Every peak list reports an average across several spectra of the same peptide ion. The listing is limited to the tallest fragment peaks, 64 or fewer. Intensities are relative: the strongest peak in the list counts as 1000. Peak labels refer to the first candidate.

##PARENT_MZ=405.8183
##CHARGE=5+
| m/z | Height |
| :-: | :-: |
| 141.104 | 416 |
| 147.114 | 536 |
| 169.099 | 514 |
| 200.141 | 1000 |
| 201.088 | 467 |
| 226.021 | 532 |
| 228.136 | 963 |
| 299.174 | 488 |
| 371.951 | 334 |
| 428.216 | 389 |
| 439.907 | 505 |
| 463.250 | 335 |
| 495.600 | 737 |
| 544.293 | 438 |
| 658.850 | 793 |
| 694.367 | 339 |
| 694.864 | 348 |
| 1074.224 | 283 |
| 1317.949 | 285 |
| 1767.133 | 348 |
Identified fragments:
m/z 147.114: y1+
m/z 544.293: y9++
m/z 658.850: y12++
m/z 694.367: y13++
m/z 463.250: y13+++
m/z 495.600: y14+++
m/z 228.136: b2+
m/z 299.174: b3+
m/z 428.216: b4+
m/z 200.141: a2+
m/z 141.104: PA-CO internal
m/z 169.099: PA internal
m/z 201.088: AE internal
m/z 694.864: y13++ 13C
Call: NLAELPASAAHSHQHSVKK
Certainty: 0.90
Mods: none
Chemical formula: C87H141N29O27
Calculated monoisotopic mass: 2024.0552 Da
Cleavages seen: 8 of 18
Order taken from the database: N1-L2, S8-A10, H11-K18

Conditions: The sample comes from Escherichia coli. The fragmentation method was HCD.